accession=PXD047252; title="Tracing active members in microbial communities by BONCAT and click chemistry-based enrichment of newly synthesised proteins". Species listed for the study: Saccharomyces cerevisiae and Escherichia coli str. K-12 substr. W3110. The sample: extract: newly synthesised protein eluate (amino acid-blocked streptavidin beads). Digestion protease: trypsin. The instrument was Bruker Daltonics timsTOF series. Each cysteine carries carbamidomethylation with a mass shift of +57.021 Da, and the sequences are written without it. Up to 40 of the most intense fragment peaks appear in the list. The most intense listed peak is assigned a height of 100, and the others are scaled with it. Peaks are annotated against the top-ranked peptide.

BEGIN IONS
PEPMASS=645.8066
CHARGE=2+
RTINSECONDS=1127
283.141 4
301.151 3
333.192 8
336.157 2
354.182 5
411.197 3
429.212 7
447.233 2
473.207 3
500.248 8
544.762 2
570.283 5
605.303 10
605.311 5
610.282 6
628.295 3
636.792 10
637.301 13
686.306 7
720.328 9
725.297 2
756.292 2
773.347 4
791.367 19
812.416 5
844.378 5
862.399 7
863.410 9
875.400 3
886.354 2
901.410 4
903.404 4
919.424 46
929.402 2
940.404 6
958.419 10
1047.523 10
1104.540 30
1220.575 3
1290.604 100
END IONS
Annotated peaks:
333.192 y2 +WK
447.233 y3 +N
605.303 y5 +GT
720.328 y6 +D
791.367 y7 +A
862.399 y8 +A
919.424 y9 +G
1047.523 y10 +K
1104.540 y11 +G
610.282 y12^2 +D
429.212 b5
500.248 b6 +A
686.306 b8 +AD
844.378 b10 +GT
958.419 b11 +N
773.347 y7-H2O
901.410 y9-H2O
354.182 b4-H2O
411.197 b5-H2O
940.404 b11-H2O
636.792 p-H2O^2
637.301 p-NH3^2
1290.604 p
301.151 DGK internal
Best candidate: ADGKGAADGTNWK (firm)
Mods: none
Calculated monoisotopic mass: 1289.6000 Da
Precursor mass error: -1.1 ppm
Share of listed intensity explained: 85%
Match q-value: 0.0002